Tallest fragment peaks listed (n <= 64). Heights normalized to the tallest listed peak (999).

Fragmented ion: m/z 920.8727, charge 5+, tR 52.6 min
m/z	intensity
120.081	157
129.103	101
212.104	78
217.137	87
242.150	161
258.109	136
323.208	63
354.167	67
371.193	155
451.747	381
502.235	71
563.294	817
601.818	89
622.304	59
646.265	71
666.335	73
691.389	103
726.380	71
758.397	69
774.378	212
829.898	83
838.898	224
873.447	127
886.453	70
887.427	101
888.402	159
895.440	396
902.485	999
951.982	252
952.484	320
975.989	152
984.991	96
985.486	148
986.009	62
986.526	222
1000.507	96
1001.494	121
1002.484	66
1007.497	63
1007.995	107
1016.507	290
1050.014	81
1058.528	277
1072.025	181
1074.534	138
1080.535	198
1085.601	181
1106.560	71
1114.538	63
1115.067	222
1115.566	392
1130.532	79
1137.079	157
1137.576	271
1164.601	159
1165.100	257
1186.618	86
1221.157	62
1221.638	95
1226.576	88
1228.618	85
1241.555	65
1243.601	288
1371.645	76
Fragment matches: 120.081 (immonium F) | 212.104 (int(PN)) | 217.137 (a2) | 242.150 (int(LQ)) | 258.109 (int(QE)) | 323.208 (int(PPK)) | 371.193 (int(LQE)) | 451.747 (y8²⁺) | 502.235 (b4) | 563.294 (y5) | 601.818 (y11²⁺) | 622.304 (b10²⁺) | 666.335 (y12²⁺) | 691.389 (y6) | 774.378 (y14²⁺) | 829.898 (y15-H2O²⁺) | 838.898 (y15²⁺) | 887.427 (b7) | 895.440 (y16²⁺) | 902.485 (y8) | 951.982 (y17²⁺) | 952.484 (y17²⁺ 13C) | 975.989 (b17-H2O²⁺) | 984.991 (b17²⁺) | 985.486 (b17²⁺ 13C) | 1000.507 (b8) | 1007.497 (y18-H2O²⁺) | 1007.995 (y18-NH3²⁺) | 1016.507 (y18²⁺) | 1050.014 (b18-NH3²⁺) | 1058.528 (b18²⁺) | 1072.025 (y19-NH3²⁺) | 1074.534 (y10) | 1080.535 (y19²⁺) | 1106.560 (b19-NH3²⁺) | 1115.067 (b19²⁺) | 1115.566 (b19²⁺ 13C) | 1137.079 (y20²⁺) | 1137.576 (y20²⁺ 13C) | 1164.601 (b20²⁺) | 1165.100 (b20²⁺ 13C) | 1186.618 (y21²⁺) | 1226.576 (b10-NH3) | 1243.601 (b10)
Candidate: MLQEKQELNEPPKQSTSFLVLQEILESEEKGDPNKPSGFR
Probability: 0.99
Formula: C201H323N53O68S
Error: +2.3 ppm
Explained intensity: 82%
Bonds covered: 20 of 39
Species: Homo sapiens
Neutral mass: 4599.327 Da
Residues the ladder does not order: M1-E4, K5-E7, N9-E10, P11-S17, S27-E28, G31-D32, P33-N34, P36-R40

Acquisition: The biological material was derived from Homo sapiens. Protease for the digest: trypsin. The spectra were recorded with HCD fragmentation.